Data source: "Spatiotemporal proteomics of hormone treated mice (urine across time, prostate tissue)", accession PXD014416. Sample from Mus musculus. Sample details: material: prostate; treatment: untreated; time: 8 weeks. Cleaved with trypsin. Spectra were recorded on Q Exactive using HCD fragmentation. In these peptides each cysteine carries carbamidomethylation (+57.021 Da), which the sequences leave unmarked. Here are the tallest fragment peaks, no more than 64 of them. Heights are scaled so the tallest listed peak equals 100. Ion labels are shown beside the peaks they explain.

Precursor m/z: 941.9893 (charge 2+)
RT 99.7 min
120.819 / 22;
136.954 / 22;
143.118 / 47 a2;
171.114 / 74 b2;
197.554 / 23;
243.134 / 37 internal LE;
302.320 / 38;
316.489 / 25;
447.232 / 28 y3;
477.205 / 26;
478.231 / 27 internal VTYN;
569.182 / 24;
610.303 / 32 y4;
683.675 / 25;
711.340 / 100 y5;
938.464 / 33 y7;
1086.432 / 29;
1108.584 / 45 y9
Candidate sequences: {"AVLETNFGLQVTYNWK": "90%"}
PTMs: none | Elemental formula: C88H131N21O25 | Monoisotopic mass: 1881.9625 Da | Precursor mass error: +0.8 ppm | Share of listed intensity explained: 64% | Backbone bonds with an ion: 6 of 15 | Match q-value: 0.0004 | Protein: Mucin-2 (Fcgbpl1, E9PVG8) | Protein positions: 1360-1375 | Stretches of unproven order: A1-V2, L3-F7, G8-L9, Q10-V11, N14-K16